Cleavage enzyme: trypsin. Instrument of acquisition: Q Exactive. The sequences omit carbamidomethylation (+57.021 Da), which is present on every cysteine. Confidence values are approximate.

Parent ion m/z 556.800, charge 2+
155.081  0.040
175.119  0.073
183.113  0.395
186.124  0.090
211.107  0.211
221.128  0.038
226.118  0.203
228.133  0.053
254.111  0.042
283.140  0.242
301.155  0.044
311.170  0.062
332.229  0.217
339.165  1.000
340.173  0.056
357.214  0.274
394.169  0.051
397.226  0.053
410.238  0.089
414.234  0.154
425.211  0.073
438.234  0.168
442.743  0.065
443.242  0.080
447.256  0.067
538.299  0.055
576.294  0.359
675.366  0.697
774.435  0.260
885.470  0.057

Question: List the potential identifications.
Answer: [Gln->pyro-Glu]-QVQVVEDGKK - secure, 99%

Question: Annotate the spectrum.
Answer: 183.113 -> a2, 186.124 -> GK internal, 211.107 -> b2, 228.133 -> VQ internal, 311.170 -> a3, 332.229 -> y3, 339.165 -> b3, 410.238 -> a4, 438.234 -> b4, 442.743 -> y8-H2O^2, 443.242 -> y8-NH3^2, 447.256 -> y4, 576.294 -> y5, 675.366 -> y6, 774.435 -> y7, 885.470 -> y8-NH3

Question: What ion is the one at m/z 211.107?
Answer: m/z 211.107, ion b2, the first 2 residues (QV), charge 1+.

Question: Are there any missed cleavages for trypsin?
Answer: 1 skipped, after K9.

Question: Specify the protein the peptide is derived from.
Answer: Probable cytochrome c1 (PA4429, Q9HVY6), residues 167 to 176.